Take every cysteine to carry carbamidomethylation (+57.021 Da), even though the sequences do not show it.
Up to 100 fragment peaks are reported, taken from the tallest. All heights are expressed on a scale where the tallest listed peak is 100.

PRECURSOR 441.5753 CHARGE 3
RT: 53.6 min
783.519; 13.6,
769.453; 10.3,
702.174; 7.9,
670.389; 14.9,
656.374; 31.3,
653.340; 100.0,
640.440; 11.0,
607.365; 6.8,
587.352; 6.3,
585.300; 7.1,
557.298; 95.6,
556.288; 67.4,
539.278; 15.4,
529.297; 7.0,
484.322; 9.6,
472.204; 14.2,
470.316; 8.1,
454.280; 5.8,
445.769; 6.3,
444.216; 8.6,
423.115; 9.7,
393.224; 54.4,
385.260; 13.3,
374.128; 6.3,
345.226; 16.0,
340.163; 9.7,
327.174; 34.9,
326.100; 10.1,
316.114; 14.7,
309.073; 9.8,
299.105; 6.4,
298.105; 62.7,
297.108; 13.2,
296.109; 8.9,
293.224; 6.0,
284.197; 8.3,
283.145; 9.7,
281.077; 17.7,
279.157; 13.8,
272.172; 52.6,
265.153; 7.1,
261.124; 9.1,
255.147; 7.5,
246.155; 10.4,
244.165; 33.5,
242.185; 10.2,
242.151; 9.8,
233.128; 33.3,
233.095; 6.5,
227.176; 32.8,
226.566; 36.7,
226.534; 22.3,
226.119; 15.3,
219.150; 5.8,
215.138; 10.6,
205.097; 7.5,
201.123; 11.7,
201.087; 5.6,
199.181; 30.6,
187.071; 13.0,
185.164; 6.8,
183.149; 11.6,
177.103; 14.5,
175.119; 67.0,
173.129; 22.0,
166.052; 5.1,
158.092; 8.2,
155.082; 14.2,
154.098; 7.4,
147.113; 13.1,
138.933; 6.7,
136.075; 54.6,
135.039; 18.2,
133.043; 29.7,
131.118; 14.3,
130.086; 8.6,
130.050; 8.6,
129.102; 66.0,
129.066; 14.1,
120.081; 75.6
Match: LKGEEIPYFAR (very strong, 99%)
Elemental formula: C62H95N15O17
Explained intensity: 42%
Bonds covered: 7 of 10
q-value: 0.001
Protein match: HD domain-containing protein (CBS1_01280, A0AAE5XAD1)
Position in protein: 198-208
Species: Fervidobacterium changbaicum
Precursor neutral mass: 1321.704 Da
Peak labels: 120.081: imm(F), 136.075: imm(Y), 158.092: y1-NH3+, 175.119: y1+, 242.185: b2+, 246.155: y2+, 298.105: internal GEE-H2O, 316.114: internal GEE, 327.174: y5++, 393.224: y3+, 529.297: a5+, 539.278: b9++, 556.288: y4+, 557.298: b5+, 653.340: y5+

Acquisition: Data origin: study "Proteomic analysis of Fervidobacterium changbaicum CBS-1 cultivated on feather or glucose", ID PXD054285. Sample source (organism): Fervidobacterium changbaicum. Sample details: strain: CBS-1; genome: CP026721. The proteins underwent trypsin digestion. Measurements were performed with Orbitrap Exploris 480 as the instrument.